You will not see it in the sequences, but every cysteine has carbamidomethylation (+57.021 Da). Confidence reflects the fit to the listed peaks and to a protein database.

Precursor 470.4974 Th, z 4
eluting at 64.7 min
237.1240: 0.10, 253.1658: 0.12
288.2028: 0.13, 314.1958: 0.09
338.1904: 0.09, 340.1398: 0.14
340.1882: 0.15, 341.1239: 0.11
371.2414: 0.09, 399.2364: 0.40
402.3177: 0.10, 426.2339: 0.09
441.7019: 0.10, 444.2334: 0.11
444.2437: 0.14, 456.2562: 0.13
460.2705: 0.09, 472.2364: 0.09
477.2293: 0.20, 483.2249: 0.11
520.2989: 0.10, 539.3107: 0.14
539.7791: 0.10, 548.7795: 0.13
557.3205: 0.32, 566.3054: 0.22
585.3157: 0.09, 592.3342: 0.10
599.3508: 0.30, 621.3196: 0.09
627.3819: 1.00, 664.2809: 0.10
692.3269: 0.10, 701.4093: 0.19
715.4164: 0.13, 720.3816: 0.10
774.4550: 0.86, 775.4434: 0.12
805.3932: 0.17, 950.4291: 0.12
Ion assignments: {"253.1658": "b2-NH3", "288.2028": "y2", "314.1958": "y5(2+)", "340.1882": "internal PEL", "371.2414": "a3", "399.2364": "b3", "456.2562": "y7(2+)", "557.3205": "a4", "566.3054": "y9(2+)", "585.3157": "b4", "627.3819": "y5", "774.4550": "y6", "805.3932": "b6"}
Leading candidate: IREWYGYHFPELIR, very strong
Modifications: none; Chemical formula: C91H127N23O21; Precursor mass error: +1.5 ppm; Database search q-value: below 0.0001; Observed mass: 1877.960 Da; Residues the ladder does not order: I1-E3, P10-L12, I13-R14

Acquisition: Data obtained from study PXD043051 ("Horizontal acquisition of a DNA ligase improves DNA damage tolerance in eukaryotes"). The sample analysed here came from Adineta vaga. Conditions of this sample: material: whole animal soluble protein extract. Proteins were subjected to digestion with trypsin. The instrument used was timsTOF Pro.